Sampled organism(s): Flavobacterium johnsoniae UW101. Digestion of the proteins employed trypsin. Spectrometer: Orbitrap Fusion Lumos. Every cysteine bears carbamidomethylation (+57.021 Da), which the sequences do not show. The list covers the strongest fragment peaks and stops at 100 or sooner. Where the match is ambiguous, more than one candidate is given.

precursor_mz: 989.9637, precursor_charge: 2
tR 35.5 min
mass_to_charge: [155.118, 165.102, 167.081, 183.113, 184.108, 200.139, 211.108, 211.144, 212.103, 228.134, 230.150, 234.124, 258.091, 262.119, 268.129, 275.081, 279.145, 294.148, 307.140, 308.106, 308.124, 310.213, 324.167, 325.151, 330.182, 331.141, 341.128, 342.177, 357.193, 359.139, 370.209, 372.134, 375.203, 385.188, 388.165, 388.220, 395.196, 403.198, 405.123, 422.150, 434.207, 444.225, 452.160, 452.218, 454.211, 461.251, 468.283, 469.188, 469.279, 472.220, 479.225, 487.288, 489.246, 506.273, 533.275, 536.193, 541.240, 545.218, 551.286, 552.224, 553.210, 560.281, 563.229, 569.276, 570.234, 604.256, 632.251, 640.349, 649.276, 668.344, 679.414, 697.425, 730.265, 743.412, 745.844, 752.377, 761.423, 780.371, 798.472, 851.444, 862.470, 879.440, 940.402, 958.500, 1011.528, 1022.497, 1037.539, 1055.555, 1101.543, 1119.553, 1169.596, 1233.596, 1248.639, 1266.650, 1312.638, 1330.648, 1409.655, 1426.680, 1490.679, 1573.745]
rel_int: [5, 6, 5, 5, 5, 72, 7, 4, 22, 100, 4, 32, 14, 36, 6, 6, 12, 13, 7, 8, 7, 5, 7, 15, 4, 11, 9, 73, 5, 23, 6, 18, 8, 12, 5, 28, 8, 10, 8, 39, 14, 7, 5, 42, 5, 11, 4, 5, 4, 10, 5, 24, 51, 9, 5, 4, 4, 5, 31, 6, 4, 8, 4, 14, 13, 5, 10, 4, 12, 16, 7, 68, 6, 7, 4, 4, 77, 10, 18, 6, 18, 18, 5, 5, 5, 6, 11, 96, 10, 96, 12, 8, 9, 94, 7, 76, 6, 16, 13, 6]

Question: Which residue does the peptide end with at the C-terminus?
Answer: That is lysine (K).

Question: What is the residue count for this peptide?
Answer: Residues: 17.

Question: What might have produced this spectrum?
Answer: NINFCPNPCTPIVGTM(+15.99)K
Chance of being right: 99%

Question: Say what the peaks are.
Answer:
294.148 y2
395.196 y3
452.218 y4
551.286 y5
761.423 y7
862.470 y8
1022.497 y9
1119.553 y10
560.281 y10^2+
1233.596 y11
1330.648 y12
1490.679 y13
745.844 y13^2+
228.134 b2
342.177 b3
489.246 b4
649.276 b5
230.150 y2-64
388.220 y4-64
434.207 y4-18
487.288 y5-64
533.275 y5-18
697.425 y7-64
743.412 y7-18
798.472 y8-64
958.500 y9-64
1055.555 y10-64
1101.543 y10-18
1169.596 y11-64
1266.650 y12-64
1312.638 y12-18
1426.680 y13-64
1573.745 y14-64
211.108 b2-17
324.167 b3-18
325.151 b3-17
472.220 b4-17
632.251 b5-17
940.402 b8-17
200.139 a2
461.251 a4
184.108 int PN-28
211.144 int PI
212.103 int PN
234.124 int NF-28
258.091 int CP
262.119 int NF
308.106 int FC
310.213 int PIV
341.128 int PCT-18
359.139 int PCT
372.134 int CPN
375.203 int INF
422.150 int NFC
468.283 int PIVGT
469.188 int CPNP
569.276 int PCTPI
570.234 int PNPCT
668.344 int PCTPIV

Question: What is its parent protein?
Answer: Two component regulator three Y domain protein (Fjoh_0602, A5FMD2), residues 1170 to 1186.

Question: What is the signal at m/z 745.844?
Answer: The peak at m/z 745.844 is assigned to y13^2+, which represents the last 13 residues (CPNPCTPIVGTMK), charge 2+.

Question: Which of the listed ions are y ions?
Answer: y2, y3, y4, y5, y7, y8, y9, y10, y11, y12 and y13.

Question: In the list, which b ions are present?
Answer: b2, b3, b4 and b5.